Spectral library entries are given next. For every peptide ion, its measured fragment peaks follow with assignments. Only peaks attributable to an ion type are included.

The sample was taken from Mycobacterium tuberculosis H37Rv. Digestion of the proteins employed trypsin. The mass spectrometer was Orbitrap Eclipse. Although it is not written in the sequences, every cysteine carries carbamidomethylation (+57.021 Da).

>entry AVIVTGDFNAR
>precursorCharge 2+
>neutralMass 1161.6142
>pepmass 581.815
ProductMz|Int.|ion
120.08|0.470|imm F
143.12|0.248|a2+
171.11|0.208|b2+
175.12|0.301|y1+
284.20|0.314|b3+
507.27|0.168|y4+
679.32|0.400|y6+
780.37|1.000|y7+
879.43|0.506|y8+
899.47|0.164|b9-H2O+
992.52|0.161|y9+
P(correct): 99%

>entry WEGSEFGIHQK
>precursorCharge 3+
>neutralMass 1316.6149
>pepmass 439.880
ProductMz|Int.|ion
110.07|0.310|imm H
120.08|1.000|imm F
129.10|0.176|y1-H2O+
130.09|0.141|y1-NH3+
147.11|0.157|y1+
159.09|0.652|imm W
257.16|0.128|y2-H2O+
258.15|0.213|y2-NH3+
275.17|0.130|y2+
288.13|0.107|a2+
308.17|0.124|internal GIH
365.21|0.096|y6++
412.23|0.433|y3+
420.72|0.088|y7-H2O++
436.23|0.134|internal GIHQ
565.31|0.105|y5-NH3+
582.34|0.601|y5+
729.40|0.417|y6+
P(correct): 99%

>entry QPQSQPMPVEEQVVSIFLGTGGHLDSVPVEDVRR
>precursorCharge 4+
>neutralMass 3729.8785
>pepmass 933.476
ProductMz|Int.|ion
169.13|0.332|internal PV-CO
175.12|0.635|y1+
197.13|0.278|internal PV
326.17|0.530|internal PVE
337.15|0.728|b3-NH3+
387.15|0.184|internal EEQ
430.29|0.355|y3+
441.21|0.184|b4+
455.21|0.379|internal PVEE
528.29|0.184|y4-NH3+
551.26|0.306|b5-H2O+
552.25|0.380|b5-NH3+
569.27|0.469|b5+
583.28|0.453|internal PVEEQ
756.40|0.304|y6-NH3+
768.40|0.214|y14++
779.35|0.477|b7-H2O+
797.36|0.838|b7+
818.92|0.209|y15++
847.44|0.892|y16++
853.46|0.283|y7-NH3+
870.47|0.236|y7+
903.98|0.507|y17++
969.00|0.213|y18-NH3++
975.47|0.212|b9-H2O+
977.51|0.955|y18++
993.48|0.312|b9+
1034.06|0.276|y19++
1034.55|0.397|y19++ isotope
1039.56|0.241|y9-NH3+
1056.57|0.654|y9+
1077.57|0.985|y20++
1122.53|0.197|b10+
1127.10|1.000|y21++
1176.64|0.339|y22++
1381.67|0.187|b26++
P(correct): 99%